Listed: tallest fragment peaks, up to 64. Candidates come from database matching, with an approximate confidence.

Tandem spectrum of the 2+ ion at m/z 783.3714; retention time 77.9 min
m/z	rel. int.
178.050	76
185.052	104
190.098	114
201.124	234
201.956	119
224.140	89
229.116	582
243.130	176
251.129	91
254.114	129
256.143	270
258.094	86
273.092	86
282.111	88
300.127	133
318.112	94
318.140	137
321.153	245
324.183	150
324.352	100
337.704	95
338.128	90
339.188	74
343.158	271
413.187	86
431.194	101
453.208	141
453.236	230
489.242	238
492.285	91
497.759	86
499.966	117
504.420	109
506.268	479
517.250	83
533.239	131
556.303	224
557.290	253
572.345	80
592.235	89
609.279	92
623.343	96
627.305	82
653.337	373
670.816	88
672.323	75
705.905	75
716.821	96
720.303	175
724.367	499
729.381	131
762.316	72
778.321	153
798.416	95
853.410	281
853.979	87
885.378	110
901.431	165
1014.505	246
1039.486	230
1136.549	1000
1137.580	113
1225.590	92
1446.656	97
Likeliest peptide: DLNSPWEAFPAYR, confident
Mods: none | Elemental formula: C73H100N18O21 | Calculated monoisotopic mass: 1564.7310 Da | Explained intensity: 41% | Cleavages seen: 8 of 12 | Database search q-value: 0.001 | From protein: NADH dehydrogenase [ubiquinone] iron-sulfur protein 3, mitochondrial (Ndufs3, D3ZG43) | Location: 315-327 | Neutral mass: 1564.728 Da | Peptide ends: one end was not made by the enzyme | Order not fixed by the main ion series: D1-L2, P10-R13
Ions assigned: 201.124 -> a2 | 229.116 -> b2 | 321.153 -> y2-NH3 | 343.158 -> b3 | 489.242 -> y4-NH3 | 506.268 -> y4 | 653.337 -> y5 | 724.367 -> y6 | 853.410 -> y7 | 1039.486 -> y8 | 1136.549 -> y9

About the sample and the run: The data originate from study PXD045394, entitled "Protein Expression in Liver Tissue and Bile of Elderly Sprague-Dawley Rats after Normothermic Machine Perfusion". Sample organism: Rattus norvegicus. Experimental condition: strain: Sprague-Dawley; material: liver tissue. The sample was digested using trypsin. MS used: impact II.